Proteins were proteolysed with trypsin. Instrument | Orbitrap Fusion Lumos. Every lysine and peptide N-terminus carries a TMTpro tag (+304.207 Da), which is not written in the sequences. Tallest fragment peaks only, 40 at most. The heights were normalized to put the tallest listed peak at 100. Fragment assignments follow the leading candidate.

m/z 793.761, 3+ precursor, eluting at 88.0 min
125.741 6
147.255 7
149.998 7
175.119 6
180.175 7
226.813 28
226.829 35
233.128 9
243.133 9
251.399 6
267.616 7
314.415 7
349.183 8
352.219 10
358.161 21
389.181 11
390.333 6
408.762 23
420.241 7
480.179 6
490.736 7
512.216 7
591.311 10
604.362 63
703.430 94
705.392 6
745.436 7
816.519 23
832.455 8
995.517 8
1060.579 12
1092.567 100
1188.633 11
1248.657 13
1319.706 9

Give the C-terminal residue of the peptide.
Arginine (R).

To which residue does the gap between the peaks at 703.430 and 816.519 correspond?
They sit 113.089 apart, and that matches leucine or isoleucine (L/I) (residue mass 113.084).

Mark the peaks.
175.119  y1 +R
349.183  y3 +SS
591.311  y5 +LE
832.455  y7 +QL
995.517  y8 +Y
1092.567  y9 +P
1248.657  y11 +GV
1319.706  y12 +A
420.241  b1 +D
604.362  b3 +IA
703.430  b4 +V
816.519  b5 +L
1060.579  b7 +ED
1188.633  b9 +AG
243.133  internal-LE
358.161  internal-LED
389.181  internal-PYQ

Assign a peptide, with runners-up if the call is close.
DIAVLEDAGVPYQLLESSR
Probability correct: 99%
Competing matches: none